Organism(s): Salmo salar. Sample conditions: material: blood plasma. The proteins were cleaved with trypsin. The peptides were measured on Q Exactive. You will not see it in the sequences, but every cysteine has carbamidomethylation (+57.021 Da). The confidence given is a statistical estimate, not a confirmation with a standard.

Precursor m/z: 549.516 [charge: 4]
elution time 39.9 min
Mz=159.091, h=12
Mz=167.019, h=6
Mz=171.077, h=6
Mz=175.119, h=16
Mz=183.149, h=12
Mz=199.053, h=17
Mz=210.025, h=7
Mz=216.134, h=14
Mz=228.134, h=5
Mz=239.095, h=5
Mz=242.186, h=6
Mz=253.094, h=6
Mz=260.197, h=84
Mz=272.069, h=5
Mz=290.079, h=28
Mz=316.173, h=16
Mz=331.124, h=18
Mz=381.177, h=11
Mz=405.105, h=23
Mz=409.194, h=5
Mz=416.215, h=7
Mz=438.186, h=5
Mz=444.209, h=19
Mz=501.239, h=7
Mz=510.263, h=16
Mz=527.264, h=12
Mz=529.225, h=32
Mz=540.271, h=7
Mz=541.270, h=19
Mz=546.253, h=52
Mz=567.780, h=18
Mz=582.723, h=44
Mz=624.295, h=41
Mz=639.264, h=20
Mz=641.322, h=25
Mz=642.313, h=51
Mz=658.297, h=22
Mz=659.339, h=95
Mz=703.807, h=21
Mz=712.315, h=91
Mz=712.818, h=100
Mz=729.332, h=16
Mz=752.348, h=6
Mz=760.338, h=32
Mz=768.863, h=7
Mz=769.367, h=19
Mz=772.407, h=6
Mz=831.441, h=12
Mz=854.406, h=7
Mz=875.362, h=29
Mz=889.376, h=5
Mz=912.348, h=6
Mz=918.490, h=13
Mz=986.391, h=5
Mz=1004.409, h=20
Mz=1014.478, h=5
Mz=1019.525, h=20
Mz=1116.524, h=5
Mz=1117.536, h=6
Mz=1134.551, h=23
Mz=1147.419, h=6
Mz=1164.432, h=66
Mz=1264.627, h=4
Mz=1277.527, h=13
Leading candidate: SKTDNLICEDTSYRHDIK
Estimated confidence: very high
Alternative assignments: none
Calculated mass: 2194.0324 Da
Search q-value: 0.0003
Organism: Salmo salar
Interpreted peaks:
| m/z | ion |
|---|---|
| 260.197 | y2 |
| 831.441 | y6 |
| 918.490 | y7 |
| 1019.525 | y8 |
| 510.263 | y8^2 |
| 1134.551 | y9 |
| 567.780 | y9^2 |
| 712.315 | y11^2 |
| 768.863 | y12^2 |
| 216.134 | b2 |
| 546.253 | b5 |
| 659.339 | b6 |
| 772.407 | b7 |
| 242.186 | y2-H2O |
| 1116.524 | y9-H2O |
| 1117.536 | y9-NH3 |
| 703.807 | y11-NH3^2 |
| 760.338 | y12-NH3^2 |
| 529.225 | b5-NH3 |
| 641.322 | b6-H2O |
| 642.313 | b6-NH3 |
| 228.134 | internal NL |
| 253.094 | internal HD |
| 272.069 | internal CE-H2O |
| 290.079 | internal CE |
| 331.124 | internal TDN |
| 405.105 | internal CED |
| 409.194 | internal RHD |
| 444.209 | internal TDNL |
| 712.818 | y11^2 iso1 |